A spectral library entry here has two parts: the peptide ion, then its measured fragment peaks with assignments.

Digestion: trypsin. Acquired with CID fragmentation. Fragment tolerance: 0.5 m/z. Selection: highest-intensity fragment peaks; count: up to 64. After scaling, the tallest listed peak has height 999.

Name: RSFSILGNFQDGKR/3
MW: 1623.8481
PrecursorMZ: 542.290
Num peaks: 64
348.79 24
360.15 36 y3
375.91 45
380.87 21
424.66 21
432.60 33
455.72 51
456.33 48
461.35 74
470.31 69
471.25 52
471.88 27
475.29 46 y4
478.34 46
489.26 24
490.42 57
491.54 23
500.80 59
506.30 33
507.99 53
510.86 65
512.02 54
516.04 999
516.87 240
517.94 51
520.34 64
522.14 511
523.46 34
524.67 55
525.62 55
527.18 67
528.59 56
530.33 115
534.17 29
536.46 125 p-H2O+++
590.01 23
591.21 213 b5
592.22 39 b5 M+1
603.25 56 y5
606.23 30
607.45 354
608.30 45
609.96 27
612.91 27
626.59 85
627.34 37
641.22 33
652.53 22
670.30 26
677.99 45
680.87 37
704.38 31 b6
705.45 23
720.46 280
721.22 90
750.22 34 y6
761.21 65
778.45 29
792.15 35
875.53 24
876.56 27
904.27 25
921.34 54 y8
922.33 34 y8 M+1
How sure: secure, 99%